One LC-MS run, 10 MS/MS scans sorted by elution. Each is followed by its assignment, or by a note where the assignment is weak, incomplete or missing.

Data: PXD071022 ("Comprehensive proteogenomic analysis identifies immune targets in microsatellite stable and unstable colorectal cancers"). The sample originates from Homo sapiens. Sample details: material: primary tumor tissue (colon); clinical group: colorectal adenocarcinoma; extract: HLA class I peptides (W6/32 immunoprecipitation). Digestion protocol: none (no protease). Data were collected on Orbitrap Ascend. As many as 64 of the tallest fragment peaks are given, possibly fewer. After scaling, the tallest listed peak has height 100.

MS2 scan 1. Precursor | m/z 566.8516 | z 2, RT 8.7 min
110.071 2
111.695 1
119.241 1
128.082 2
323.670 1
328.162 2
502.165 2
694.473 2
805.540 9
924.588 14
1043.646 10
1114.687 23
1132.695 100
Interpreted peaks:
328.162  y3
805.540  b7
1043.646  b9
924.588  b8-18
1132.695  p
110.071  imm(H)
Putative peptide: VPRKPVKHTA
Confidence: 0.60

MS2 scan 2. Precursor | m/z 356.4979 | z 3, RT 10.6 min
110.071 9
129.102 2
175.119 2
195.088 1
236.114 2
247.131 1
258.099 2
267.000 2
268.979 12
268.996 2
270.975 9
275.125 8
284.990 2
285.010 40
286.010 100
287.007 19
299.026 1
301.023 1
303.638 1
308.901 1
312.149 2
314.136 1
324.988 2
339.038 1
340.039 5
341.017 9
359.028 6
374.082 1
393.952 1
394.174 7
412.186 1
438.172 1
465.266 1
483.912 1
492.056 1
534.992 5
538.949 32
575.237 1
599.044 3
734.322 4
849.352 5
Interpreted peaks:
275.125  b2
412.186  b3
303.638  b5(2+)
734.322  b6
849.352  b7
394.174  b3-18
247.131  a2
110.071  imm(H)
Putative peptide: HHHHGQDSL
Confidence: 0.90
Formula: C44H62N18O14
Calculated monoisotopic mass: 1066.4693 Da
Precursor mass error: +2.4 ppm

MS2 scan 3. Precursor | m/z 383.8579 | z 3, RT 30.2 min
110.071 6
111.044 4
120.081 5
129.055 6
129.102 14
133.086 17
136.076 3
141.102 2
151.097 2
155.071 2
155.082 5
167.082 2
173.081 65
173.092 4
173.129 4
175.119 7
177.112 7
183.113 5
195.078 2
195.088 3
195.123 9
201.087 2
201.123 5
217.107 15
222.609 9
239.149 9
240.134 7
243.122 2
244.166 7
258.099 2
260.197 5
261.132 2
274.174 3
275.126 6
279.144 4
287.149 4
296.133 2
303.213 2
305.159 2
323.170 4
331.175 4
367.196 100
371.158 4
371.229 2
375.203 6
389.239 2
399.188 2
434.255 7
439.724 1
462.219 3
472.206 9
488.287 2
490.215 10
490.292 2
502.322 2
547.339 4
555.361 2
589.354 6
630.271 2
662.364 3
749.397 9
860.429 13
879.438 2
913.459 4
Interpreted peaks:
175.119  y1
303.213  y2
434.255  y3
547.339  y4
274.174  y4(2+)
662.364  y5
749.397  y6
375.203  y6(2+)
439.724  y7(2+)
201.087  b2
323.170  y5-17(2+)
860.429  y7-18
173.092  a2
Putative peptide: EAAESDIMKR
Confidence: 0.90
Formula: C46H80N14O18S
Calculated monoisotopic mass: 1148.5496 Da
Precursor mass error: +2.0 ppm

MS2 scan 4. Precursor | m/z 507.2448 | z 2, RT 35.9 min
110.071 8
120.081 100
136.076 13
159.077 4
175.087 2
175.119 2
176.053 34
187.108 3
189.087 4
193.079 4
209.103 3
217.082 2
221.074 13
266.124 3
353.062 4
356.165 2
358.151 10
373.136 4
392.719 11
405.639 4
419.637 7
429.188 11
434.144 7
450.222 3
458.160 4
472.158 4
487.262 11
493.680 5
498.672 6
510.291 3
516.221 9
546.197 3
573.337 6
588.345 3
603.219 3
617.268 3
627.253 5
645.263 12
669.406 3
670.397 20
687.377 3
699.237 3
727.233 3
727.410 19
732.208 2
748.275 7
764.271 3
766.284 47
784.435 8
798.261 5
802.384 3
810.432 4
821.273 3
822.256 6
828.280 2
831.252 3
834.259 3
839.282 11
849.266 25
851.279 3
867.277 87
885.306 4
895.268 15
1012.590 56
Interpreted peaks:
802.384  y7
450.222  y8(2+)
110.071  imm(H)
120.081  imm(F)
Putative peptide: NPTNFNHVA
Confidence: 0.90
Formula: C44H64N14O14
Calculated monoisotopic mass: 1012.4726 Da
Precursor mass error: +2.4 ppm

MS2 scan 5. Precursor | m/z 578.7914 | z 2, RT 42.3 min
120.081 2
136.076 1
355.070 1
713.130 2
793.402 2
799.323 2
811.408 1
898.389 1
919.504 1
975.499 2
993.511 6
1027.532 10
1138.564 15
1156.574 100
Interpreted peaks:
1027.532  y8
975.499  b8
811.408  b7-17
1156.574  p
120.081  imm(F)
136.076  imm(Y)
Putative peptide: EVRDRATFY
Confidence: 0.90
Formula: C51H77N15O16
Calculated monoisotopic mass: 1155.5673 Da
Precursor mass error: +0.8 ppm

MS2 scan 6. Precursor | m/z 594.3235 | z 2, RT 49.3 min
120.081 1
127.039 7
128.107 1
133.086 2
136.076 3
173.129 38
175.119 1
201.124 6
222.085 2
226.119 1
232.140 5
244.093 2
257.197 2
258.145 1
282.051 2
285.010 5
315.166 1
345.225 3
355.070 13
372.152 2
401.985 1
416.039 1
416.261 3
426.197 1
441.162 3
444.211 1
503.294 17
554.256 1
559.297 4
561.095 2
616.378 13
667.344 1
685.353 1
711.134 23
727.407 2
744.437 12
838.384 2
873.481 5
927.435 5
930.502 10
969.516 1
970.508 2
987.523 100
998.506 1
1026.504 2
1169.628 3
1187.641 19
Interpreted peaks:
175.119  y1
232.140  y2
345.225  y3
416.261  y4
503.294  y5
616.378  y6
744.437  y7
873.481  y8
930.502  y9
987.523  y10
201.124  b2
258.145  b3
315.166  b4
444.211  b5
685.353  b7
727.407  y7-17
969.516  y10-18
426.197  b5-18
554.256  b6-18
667.344  b7-18
173.129  a2
1187.641  p
244.093  int. GGE
372.152  int. GGEQ
Putative peptide: TVGGEQISAIGR
Confidence: 0.99
Formula: C49H86N16O18
Calculated monoisotopic mass: 1186.6306 Da
Precursor mass error: +1.6 ppm

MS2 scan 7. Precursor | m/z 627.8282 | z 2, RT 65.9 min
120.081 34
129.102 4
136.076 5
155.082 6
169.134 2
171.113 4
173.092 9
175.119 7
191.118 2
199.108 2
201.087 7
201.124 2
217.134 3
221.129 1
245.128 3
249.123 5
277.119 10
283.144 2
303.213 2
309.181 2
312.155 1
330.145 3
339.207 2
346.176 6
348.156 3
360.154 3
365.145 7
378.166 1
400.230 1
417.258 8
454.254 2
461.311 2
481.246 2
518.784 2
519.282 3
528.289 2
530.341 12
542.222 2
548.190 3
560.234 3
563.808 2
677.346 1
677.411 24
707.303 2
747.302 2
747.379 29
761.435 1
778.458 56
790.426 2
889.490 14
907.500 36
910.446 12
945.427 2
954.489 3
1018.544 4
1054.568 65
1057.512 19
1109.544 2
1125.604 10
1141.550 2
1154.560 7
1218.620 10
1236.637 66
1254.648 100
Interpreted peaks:
175.119  y1
303.213  y2
417.258  y3
530.341  y4
677.411  y5
339.207  y5(2+)
778.458  y6
907.500  y7
454.254  y7(2+)
1054.568  y8
1125.604  y9
201.087  b2
348.156  b3
400.230  y3-17
761.435  y6-17
889.490  y7-18
518.784  y8-18(2+)
330.145  b3-18
560.234  b5-18
707.303  b6-18
173.092  a2
1254.648  p
221.129  int. TF-28
249.123  int. TF
277.119  int. FE
360.154  int. FET-18
378.166  int. FET
120.081  imm(F)
Putative peptide: EAFETFINKR
Confidence: 0.99
Formula: C57H87N15O17
Calculated monoisotopic mass: 1253.6404 Da
Precursor mass error: +1.1 ppm

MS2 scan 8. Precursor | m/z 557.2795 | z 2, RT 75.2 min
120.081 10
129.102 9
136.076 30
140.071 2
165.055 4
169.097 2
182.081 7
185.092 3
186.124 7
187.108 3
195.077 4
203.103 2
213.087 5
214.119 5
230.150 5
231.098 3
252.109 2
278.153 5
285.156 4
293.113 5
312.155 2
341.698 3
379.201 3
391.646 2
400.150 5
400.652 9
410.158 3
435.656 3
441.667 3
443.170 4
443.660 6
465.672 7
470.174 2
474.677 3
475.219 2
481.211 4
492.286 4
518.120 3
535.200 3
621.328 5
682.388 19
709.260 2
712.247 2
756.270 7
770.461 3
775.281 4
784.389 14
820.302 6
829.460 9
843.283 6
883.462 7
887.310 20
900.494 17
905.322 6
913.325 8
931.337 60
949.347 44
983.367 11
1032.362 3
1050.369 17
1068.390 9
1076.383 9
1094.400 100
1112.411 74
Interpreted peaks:
278.153  y2
379.201  y3
492.286  y4
621.328  y5
784.389  y6
883.462  y7
231.098  b2
213.087  b2-18
312.155  b3-18
475.219  b4-18
203.103  a2
136.076  imm(Y)
Putative peptide: ETVYELTKM
Confidence: 0.90
Formula: C49H80N10O17S
Calculated monoisotopic mass: 1112.5424 Da
Precursor mass error: +1.9 ppm

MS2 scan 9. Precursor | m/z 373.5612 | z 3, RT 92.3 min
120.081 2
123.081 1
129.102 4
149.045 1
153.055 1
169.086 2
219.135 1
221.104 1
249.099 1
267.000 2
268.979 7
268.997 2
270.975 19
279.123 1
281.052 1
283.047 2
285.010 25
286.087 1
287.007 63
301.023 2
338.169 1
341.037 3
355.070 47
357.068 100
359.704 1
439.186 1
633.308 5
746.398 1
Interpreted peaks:
249.099  b2
633.308  b5
746.398  b6
221.104  a2
Putative peptide: (pyro)-QHLRDILKL
Confidence: 0.90
Formula: C51H87N15O13
Calculated monoisotopic mass: 1117.6608 Da
Precursor mass error: +0.9 ppm

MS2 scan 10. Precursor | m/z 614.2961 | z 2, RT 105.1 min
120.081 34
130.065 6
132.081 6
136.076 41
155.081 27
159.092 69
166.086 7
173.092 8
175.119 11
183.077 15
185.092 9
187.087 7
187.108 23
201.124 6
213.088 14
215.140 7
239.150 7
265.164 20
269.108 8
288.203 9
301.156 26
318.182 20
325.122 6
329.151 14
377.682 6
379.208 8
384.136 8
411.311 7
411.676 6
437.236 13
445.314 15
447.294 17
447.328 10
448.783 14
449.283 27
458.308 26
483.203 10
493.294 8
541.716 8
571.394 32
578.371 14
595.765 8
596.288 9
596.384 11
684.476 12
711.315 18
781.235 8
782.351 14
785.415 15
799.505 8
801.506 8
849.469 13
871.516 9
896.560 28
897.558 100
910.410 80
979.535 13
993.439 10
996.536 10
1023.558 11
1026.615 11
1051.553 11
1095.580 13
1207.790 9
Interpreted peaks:
318.182  y2
269.108  b2
384.136  b3
483.203  b4
596.288  b5
711.315  b6
782.351  b7
910.410  b8
159.092  imm(W)
Putative peptide: MHDVLDAQWL
Confidence: 0.99
Formula: C55H82N14O16S
Calculated monoisotopic mass: 1226.5754 Da
Precursor mass error: +1.8 ppm